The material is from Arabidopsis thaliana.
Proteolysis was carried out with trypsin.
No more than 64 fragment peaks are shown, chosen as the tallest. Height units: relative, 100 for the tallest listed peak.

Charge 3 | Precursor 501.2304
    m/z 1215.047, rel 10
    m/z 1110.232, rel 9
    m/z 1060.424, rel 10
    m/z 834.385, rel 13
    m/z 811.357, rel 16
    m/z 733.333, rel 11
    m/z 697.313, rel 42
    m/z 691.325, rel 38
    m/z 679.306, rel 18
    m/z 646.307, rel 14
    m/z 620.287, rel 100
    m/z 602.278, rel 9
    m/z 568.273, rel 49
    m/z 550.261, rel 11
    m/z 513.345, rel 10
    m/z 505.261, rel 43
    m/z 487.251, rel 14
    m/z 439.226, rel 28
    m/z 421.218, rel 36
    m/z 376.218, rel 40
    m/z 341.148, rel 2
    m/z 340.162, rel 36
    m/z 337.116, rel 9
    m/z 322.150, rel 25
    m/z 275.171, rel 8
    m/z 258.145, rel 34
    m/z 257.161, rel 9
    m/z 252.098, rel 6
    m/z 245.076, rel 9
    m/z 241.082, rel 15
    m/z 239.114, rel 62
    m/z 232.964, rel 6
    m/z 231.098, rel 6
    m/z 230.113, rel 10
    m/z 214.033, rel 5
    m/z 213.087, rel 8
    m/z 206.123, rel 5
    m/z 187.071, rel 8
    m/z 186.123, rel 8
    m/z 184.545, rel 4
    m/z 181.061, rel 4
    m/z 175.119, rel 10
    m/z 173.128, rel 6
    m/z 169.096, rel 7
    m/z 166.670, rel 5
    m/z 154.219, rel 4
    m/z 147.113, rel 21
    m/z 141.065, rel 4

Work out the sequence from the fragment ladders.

With m/z 501.2304 and charge 3+, the precursor has a neutral mass of 1500.669 Da.

y series, C-terminal residue first, counted from water plus a proton (19.018):
y1 147.113: +128.095 = K
y2 275.171: +128.058 = Q
y3 376.218: +101.047 = T
y4 505.261: +129.043 = E
y5 620.287: +115.026 = D
y6 691.325: +71.038 = A
Subtract the last y ion from the whole peptide (MH+): 810.35 = a stretch of undetermined residues

The b-ion series, read from the N-terminus, with a start of 1.007 (one proton):
b2 239.114: +238.107 = a gap that may be H + T (this step gives no order)
b3 340.162: +101.048 = T
b4 439.226: +99.064 = V
b5 568.273: +129.047 = E
b6 697.313: +129.040 = E
b7 811.357: +114.044 = N

So far the sequence reads {238.107}TVEENADETQK, with masses in place of the unread parts.

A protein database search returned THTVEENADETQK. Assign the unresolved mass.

238.107 = TH (calculated 238.107)
The peptide's calculated mass is 1500.669 Da.

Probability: 0.99
Ion assignments:
ion	m/z
y1	147.113
int. AD	187.071
int. ET-18	213.087
int. TQ	230.113
int. ET	231.098
b2	239.114
int. DE	245.076
y2-18	257.161
y2-17	258.145
y2	275.171
b3-18	322.150
b3	340.162
y3	376.218
b4-18	421.218
b4	439.226
y4-18	487.251
y4	505.261
b5-18	550.261
b5	568.273
y5-18	602.278
y5	620.287
b6-18	679.306
y6	691.325
b6	697.313
b7	811.357